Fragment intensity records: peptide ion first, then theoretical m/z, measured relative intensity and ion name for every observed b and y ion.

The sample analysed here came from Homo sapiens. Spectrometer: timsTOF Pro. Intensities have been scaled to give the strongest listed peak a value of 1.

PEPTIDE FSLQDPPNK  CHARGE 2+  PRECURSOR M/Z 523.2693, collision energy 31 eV
898.46 : 0.381 y8
811.43 : 0.237 y7
698.35 : 0.287 y6
591.28 : 0.071 b5
570.29 : 0.017 y5
476.25 : 0.162 b4
455.26 : 1.000 y4
358.21 : 0.409 y3
261.16 : 0.156 y2
235.11 : 0.153 b2

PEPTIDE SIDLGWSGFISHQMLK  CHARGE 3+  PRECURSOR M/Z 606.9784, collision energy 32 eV
1390.69 : 0.151 y12
1147.59 : 0.335 y10
1060.56 : 0.308 y9
672.34 : 0.227 b6
502.27 : 0.719 y8^2
372.20 : 1.000 y6^2
316.15 : 0.746 b3

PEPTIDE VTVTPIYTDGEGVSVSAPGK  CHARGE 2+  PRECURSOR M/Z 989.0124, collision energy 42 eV
1576.79 : 0.268 y16
1366.65 : 0.259 y14
1203.59 : 1.000 y13
1176.58 : 0.250 b11
1102.54 : 0.513 y12
990.51 : 0.232 b9
987.51 : 0.348 y11
875.49 : 0.228 b8
801.45 : 0.299 y9
774.44 : 0.228 b7
744.43 : 0.174 y8
645.36 : 0.706 y7
611.38 : 0.402 b6
558.32 : 0.411 y6
498.29 : 0.245 b5
459.26 : 0.210 y5
401.24 : 0.339 b4
372.22 : 0.375 y4
301.19 : 0.504 y3
300.19 : 0.397 b3

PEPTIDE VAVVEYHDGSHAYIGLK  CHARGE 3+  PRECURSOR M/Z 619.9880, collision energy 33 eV
1489.71 : 0.261 y13
1197.60 : 0.292 y11
1060.54 : 0.553 y10
945.52 : 0.249 y9
888.49 : 0.462 y8
879.94 : 0.557 y16^2
844.43 : 0.312 y15^2
801.46 : 0.221 y7
798.41 : 0.087 b7
794.89 : 1.000 y14^2
745.36 : 0.375 y13^2
714.83 : 0.443 b13^2
680.84 : 0.439 y12^2
664.40 : 0.818 y6
599.30 : 0.419 y11^2
593.37 : 0.368 y5
529.25 : 0.332 b10^2
430.30 : 0.391 y4
317.22 : 0.241 y3
270.18 : 0.344 b3
260.20 : 0.336 y2

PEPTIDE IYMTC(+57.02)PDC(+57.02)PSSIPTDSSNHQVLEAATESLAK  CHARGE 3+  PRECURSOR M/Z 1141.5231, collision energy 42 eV
1425.58 : 0.302 b12
1377.65 : 0.855 y26^2
999.49 : 0.767 y19^2
842.93 : 1.000 y16^2
669.27 : 0.440 b5
509.24 : 0.440 b4

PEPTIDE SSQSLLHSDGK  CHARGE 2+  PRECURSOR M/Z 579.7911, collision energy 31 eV
984.51 : 0.472 y9
955.45 : 0.143 b9
856.45 : 0.535 y8
840.42 : 0.133 b8
769.42 : 0.485 y7
753.39 : 0.359 b7
656.34 : 0.824 y6
616.33 : 0.196 b6
543.25 : 1.000 y5
503.25 : 0.349 b5
406.19 : 0.827 y4
390.16 : 0.169 b4

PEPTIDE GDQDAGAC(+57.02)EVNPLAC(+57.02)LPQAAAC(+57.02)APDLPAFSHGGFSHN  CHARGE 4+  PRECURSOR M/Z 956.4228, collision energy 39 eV
1398.60 : 0.535 b14
1353.63 : 0.542 y26^2
1214.47 : 0.306 b12
1213.04 : 0.194 y23^2
1157.51 : 0.611 y11
1117.42 : 0.382 b11
1076.49 : 1.000 y21^2
1060.46 : 0.278 y10
1003.38 : 0.444 b10
963.93 : 0.646 y19^2
928.41 : 0.764 y18^2
904.31 : 0.181 b9
892.89 : 0.764 y17^2
777.36 : 0.722 y15^2
775.27 : 0.431 b8
755.32 : 0.472 y7
618.26 : 0.479 y6
615.24 : 0.472 b7
579.26 : 0.979 y11^2
544.20 : 0.646 b6
487.18 : 0.465 b5

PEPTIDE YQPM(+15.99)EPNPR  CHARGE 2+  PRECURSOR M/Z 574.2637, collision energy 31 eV
856.40 : 1.000 y7
759.35 : 0.236 y6
612.31 : 0.248 y5
483.27 : 0.724 y4
386.21 : 0.350 y3
292.13 : 0.419 b2

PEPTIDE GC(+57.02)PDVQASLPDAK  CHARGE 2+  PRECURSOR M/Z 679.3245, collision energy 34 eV
1140.59 : 0.551 y11
1043.54 : 0.612 y10
928.51 : 1.000 y9
928.42 : 0.765 b9
829.44 : 0.245 y8
701.38 : 0.959 y7
630.35 : 0.653 y6
543.31 : 0.469 y5
430.23 : 0.663 y4

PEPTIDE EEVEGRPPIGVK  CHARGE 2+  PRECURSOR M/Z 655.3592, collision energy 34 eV
1180.67 : 0.481 y11
1163.61 : 0.355 b11
1064.54 : 0.556 b10
1051.63 : 0.341 y10
1007.52 : 0.452 b9
952.56 : 0.355 y9
894.43 : 0.252 b8
823.51 : 0.652 y8
766.49 : 0.645 y7
700.33 : 0.541 b6
610.39 : 0.333 y6
513.34 : 1.000 y5
358.16 : 0.541 b3
259.09 : 0.519 b2

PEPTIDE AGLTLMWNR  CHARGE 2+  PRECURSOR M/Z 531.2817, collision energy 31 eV
990.52 : 0.161 y8
933.50 : 0.033 y7
820.41 : 0.938 y6
773.40 : 0.012 b7
719.37 : 0.322 y5
606.28 : 1.000 y4
475.24 : 0.315 y3
456.28 : 0.033 b5
343.20 : 0.141 b4
289.16 : 0.033 y2
242.15 : 0.046 b3

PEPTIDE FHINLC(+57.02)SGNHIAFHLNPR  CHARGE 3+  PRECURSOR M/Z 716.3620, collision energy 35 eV
1522.73 : 0.260 y13
1218.65 : 0.170 y10
1180.53 : 0.188 b10
1043.47 : 0.076 b9
967.55 : 0.206 y8
938.46 : 0.274 b16^2
931.98 : 0.675 y16^2
875.43 : 0.394 y15^2
872.41 : 0.112 b7
854.46 : 0.466 y7
818.41 : 0.321 y14^2
785.38 : 0.231 b6
783.43 : 0.217 y6
761.87 : 0.697 y13^2
682.83 : 0.545 b12^2
681.85 : 0.224 y12^2
647.31 : 0.653 b11^2
636.36 : 0.271 y5
625.35 : 0.332 b5
590.77 : 0.495 b10^2
499.30 : 0.343 y4
465.22 : 0.339 b8^2
398.22 : 0.253 b3
393.19 : 0.480 b6^2
386.21 : 0.094 y3
285.13 : 1.000 b2
272.17 : 0.368 y2